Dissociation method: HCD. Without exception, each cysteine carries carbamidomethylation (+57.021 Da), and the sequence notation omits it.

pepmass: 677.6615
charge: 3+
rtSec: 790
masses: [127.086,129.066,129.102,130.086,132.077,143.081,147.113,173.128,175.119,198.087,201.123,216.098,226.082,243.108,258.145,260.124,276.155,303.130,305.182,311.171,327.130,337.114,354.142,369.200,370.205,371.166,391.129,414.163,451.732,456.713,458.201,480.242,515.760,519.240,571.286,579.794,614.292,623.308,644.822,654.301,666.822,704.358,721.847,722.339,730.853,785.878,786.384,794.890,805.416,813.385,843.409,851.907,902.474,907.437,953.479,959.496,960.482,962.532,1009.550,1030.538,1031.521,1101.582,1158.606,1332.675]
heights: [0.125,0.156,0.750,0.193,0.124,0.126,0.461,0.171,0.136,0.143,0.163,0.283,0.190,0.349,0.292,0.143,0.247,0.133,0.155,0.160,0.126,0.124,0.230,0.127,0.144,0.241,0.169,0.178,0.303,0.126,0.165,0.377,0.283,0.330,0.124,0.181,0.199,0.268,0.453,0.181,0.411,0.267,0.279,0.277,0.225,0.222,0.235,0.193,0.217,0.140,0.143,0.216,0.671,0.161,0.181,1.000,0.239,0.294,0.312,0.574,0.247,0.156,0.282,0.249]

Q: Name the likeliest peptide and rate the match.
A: LSQNQQSSGAAGPTGKNEEK
Confidence in the match: 0.99

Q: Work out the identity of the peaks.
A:
129.066 → int. GA
129.102 → y1-H2O
130.086 → y1-NH3
143.081 → int. AA
147.113 → y1
173.128 → a2
198.087 → int. SQ-H2O
201.123 → b2
216.098 → int. SQ
243.108 → int. QN
258.145 → y2-H2O
260.124 → y4^2
276.155 → y2
303.130 → int. QSS
311.171 → b3-H2O
371.166 → int. QNQ
451.732 → y8^2
458.201 → int. SQNQ
480.242 → y9^2
515.760 → y10^2
519.240 → y4
571.286 → b5
579.794 → y12^2
614.292 → y13-H2O^2
623.308 → y13^2
666.822 → y14^2
704.358 → y6
721.847 → y15-H2O^2
722.339 → y15-NH3^2
730.853 → y15^2
785.878 → y16-H2O^2
786.384 → b7
794.890 → y16^2
805.416 → y7
851.907 → y17^2
902.474 → y8
959.496 → y9